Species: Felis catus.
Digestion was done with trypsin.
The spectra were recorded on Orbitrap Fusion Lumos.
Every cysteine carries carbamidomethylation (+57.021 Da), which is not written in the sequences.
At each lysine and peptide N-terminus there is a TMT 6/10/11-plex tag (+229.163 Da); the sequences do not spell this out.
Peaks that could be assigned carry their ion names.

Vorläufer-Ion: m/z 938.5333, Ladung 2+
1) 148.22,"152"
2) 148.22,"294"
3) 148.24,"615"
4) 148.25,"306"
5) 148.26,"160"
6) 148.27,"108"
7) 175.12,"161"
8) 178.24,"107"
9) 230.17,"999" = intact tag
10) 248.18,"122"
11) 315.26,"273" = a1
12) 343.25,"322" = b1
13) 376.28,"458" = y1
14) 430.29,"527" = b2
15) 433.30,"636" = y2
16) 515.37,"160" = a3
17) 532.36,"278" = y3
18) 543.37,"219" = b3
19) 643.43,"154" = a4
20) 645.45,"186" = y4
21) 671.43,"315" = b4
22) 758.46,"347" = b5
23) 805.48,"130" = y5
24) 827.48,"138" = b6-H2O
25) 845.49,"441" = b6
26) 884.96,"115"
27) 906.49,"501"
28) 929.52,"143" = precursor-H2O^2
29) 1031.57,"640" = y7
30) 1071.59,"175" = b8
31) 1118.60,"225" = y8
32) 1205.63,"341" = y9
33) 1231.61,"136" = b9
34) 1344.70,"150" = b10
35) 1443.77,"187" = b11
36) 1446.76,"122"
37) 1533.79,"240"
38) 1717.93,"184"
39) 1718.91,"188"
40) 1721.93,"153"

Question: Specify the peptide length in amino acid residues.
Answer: Residues: 13.

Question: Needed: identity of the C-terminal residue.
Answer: K, lysine.

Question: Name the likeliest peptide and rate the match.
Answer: {"LSIQSSPECIVGK": "99%"}

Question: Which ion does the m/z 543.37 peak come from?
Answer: m/z 543.37 is labelled b3, which refers to the first 3 residues (LSI), charge 1+.

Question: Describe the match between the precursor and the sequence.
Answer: Error in ppm: -1.1 (calculated m/z 938.5343).

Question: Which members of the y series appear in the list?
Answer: y1, y2, y3, y4, y5, y7, y8 and y9.

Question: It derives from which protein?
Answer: Transglutaminase-like domain-containing protein (F13A1, A0ABI7ZQ87), residues 145 to 157.